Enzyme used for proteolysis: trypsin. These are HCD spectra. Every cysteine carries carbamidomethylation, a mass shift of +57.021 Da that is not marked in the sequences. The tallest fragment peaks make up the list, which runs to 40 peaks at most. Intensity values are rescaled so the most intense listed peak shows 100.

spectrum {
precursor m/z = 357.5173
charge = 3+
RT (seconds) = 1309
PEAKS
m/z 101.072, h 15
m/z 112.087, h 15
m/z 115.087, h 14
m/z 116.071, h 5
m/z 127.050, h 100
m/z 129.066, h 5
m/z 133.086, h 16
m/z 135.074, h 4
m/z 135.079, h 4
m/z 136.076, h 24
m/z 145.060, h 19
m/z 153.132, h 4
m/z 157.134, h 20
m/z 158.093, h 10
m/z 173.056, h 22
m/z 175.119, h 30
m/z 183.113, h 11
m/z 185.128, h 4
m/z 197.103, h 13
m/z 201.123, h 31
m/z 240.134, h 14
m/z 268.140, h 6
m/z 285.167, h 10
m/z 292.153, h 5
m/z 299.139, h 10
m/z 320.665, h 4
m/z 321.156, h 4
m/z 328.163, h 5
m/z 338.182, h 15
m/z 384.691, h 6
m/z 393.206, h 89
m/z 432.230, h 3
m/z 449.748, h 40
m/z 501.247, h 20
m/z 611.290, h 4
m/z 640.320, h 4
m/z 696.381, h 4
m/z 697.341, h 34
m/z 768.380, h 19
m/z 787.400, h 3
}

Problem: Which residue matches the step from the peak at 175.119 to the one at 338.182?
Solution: The gap comes to 163.063. The residue that fits is tyrosine (Y), residue mass 163.063.

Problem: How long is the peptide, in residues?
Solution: It contains 9 residues.

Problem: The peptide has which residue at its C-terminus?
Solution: Arginine, symbol R.

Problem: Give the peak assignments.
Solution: {"internal AG-CO": 101.07, "immonium R-NH3": 112.09, "internal AG": 129.07, "immonium Y": 136.08, "a2": 145.06, "internal LA-CO": 157.13, "y1-NH3": 158.09, "b2": 173.06, "y1": 175.12, "internal LA": 185.13, "internal AGR": 285.17, "y4-NH3^2": 320.67, "y2-NH3": 321.16, "y2": 338.18, "y6-NH3^2": 384.69, "y6^2": 393.21, "y7^2": 449.75, "y3": 501.25, "y4-NH3": 640.32, "y5-NH3": 697.34, "y6-NH3": 768.38}

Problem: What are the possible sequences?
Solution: GDLAGRYYR
Probability: 0.99

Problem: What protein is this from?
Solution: Creatine kinase U-type, mitochondrial (Ckmt1, P30275), residues 201 to 209.

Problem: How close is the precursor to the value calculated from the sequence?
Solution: Using the theoretical m/z of 357.5174, one obtains an error of -0.4 ppm.

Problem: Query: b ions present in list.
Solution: b2.

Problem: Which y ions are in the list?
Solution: y1, y2, y3, y6 and y7.